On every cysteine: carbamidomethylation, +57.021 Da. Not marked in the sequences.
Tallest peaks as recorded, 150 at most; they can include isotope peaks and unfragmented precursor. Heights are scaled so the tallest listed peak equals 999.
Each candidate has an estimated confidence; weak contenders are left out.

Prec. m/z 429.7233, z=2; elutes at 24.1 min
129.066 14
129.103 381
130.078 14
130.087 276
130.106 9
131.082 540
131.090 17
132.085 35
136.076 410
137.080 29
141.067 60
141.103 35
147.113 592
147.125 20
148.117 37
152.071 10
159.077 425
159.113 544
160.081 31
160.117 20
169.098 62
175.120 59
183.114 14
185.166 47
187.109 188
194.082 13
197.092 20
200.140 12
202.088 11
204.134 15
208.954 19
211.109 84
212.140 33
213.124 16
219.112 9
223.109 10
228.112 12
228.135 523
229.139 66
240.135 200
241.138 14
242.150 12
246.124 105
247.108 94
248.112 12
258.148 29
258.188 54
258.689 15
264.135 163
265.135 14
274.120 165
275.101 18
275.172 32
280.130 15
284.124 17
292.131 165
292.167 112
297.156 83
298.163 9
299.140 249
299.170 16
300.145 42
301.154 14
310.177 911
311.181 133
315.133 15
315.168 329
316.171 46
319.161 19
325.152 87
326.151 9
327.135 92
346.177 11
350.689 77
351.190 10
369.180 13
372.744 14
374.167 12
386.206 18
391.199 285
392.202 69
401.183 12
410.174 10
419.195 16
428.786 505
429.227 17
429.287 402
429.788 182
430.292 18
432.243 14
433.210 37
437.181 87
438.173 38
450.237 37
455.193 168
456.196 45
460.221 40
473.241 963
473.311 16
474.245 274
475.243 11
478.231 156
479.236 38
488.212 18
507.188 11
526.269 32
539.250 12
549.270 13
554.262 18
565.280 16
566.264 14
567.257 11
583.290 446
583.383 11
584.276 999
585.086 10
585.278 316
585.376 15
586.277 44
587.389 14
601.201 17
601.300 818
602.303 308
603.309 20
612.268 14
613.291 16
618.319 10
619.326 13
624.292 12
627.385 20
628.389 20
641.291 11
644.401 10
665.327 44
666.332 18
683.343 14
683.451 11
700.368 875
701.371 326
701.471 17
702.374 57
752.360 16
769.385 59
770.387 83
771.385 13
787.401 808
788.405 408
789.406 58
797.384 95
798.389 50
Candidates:
1. ASVQYYK - high, 99%
Mods: none; Elemental formula: C40H59N9O12; Intensity explained: 82%; Backbone bonds with an ion: 6 of 6; Species: Homo sapiens; Residues whose order the peaks leave open: none
Peak identities:
y1-H2O: 129.103
y1-NH3: 130.087
y1-H2O 13C: 130.106
a2: 131.082
y1-NH3 13C: 131.090
a2 13C: 132.085
immonium Y: 136.076
immonium Y 13C: 137.080
b2-H2O: 141.067
y1: 147.113
y1 13C: 148.117
b2: 159.077
internal-SV-CO: 159.113
b2 13C: 160.081
internal-SV-CO 13C: 160.117
internal-SV-H2O: 169.098
internal-SV: 187.109
internal-VQ-CO: 200.140
internal-VQ: 228.135
internal-VQ 13C: 229.139
b3-H2O: 240.135
b3-H2O 13C: 241.138
b3: 258.148
internal-QY-CO: 264.135
internal-QY-CO 13C: 265.135
internal-QY: 292.131
y2-H2O: 292.167
internal-SVQ-H2O: 297.156
internal-YY-CO: 299.140
internal-YY-CO 13C: 300.145
y4(2+): 301.154
y2: 310.177
y2 13C: 311.181
internal-SVQ: 315.168
internal-SVQ 13C: 316.171
internal-YY: 327.135
y5(2+): 350.689
y5(2+) 13C: 351.190
b4-NH3: 369.180
b4: 386.206
internal-VQY: 391.199
internal-VQY 13C: 392.202
internal-QYY: 455.193
internal-QYY 13C: 456.196
y3: 473.241
y3 13C: 474.245
internal-SVQY: 478.231
internal-SVQY 13C: 479.236
b5: 549.270
internal-VQYY: 554.262
y4-H2O: 583.290
y4-NH3: 584.276
y4-NH3 13C: 585.278
y4-NH3 13C2: 586.277
y4: 601.300
y4 13C: 602.303
y4 13C2: 603.309
y5-NH3: 683.343
y5: 700.368
y5 13C: 701.371
y5 13C2: 702.374
y6-H2O: 769.385
y6: 787.401
y6 13C: 788.405
y6 13C2: 789.406

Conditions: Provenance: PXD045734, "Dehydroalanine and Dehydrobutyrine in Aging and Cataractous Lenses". Sampled organism(s): Homo sapiens. Sample conditions: material: lens fiber cells; extract: urea-insoluble fraction; lens region: outer nucleus. The proteins underwent trypsin digestion. The fragmentation method was HCD, and the measurements were made on Q Exactive.